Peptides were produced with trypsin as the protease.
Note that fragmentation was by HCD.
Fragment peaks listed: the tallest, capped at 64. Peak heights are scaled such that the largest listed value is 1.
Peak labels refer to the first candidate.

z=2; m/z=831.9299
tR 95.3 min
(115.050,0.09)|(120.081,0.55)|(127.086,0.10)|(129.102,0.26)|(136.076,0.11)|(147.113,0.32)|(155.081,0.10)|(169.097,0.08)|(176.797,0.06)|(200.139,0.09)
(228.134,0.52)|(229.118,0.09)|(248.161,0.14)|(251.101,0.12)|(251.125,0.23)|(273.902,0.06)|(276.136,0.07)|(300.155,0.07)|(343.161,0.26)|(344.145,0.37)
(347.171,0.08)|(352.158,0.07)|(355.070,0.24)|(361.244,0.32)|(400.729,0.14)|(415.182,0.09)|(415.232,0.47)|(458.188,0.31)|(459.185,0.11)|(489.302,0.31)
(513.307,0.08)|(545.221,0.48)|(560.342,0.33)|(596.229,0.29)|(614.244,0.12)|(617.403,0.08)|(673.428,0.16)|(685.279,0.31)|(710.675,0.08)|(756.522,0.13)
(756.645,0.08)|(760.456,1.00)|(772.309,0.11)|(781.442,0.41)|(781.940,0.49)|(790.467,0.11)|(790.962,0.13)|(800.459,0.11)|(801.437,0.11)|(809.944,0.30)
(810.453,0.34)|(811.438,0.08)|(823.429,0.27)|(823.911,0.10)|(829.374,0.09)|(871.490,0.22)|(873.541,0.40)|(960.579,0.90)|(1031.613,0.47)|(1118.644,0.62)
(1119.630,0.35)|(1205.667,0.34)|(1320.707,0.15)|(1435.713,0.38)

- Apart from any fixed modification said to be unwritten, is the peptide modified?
  Reportable modification: yes; carbamylation on the N-terminus.

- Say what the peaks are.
  y1 147.113; y2 248.161; y3 361.244; y4 489.302; y5 560.342; y6 673.428; y7 760.456; y8 873.541; y9 960.579; y10 1031.613; y11 1118.644; y12 1205.667; y13 1320.707; y14 1435.713; b1 115.050; b2 228.134; b3 343.161; b4 458.188; b5 545.221; y1-H2O 129.102; b6-H2O 614.244; b7-H2O 685.279; b8-H2O 772.309; a2 200.139; p-NH3^2+ 823.429; internal ID 229.118; internal IDD 344.145

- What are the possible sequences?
  (+43.01)-AIDDSSASISLAQLTK
Confidence: 99%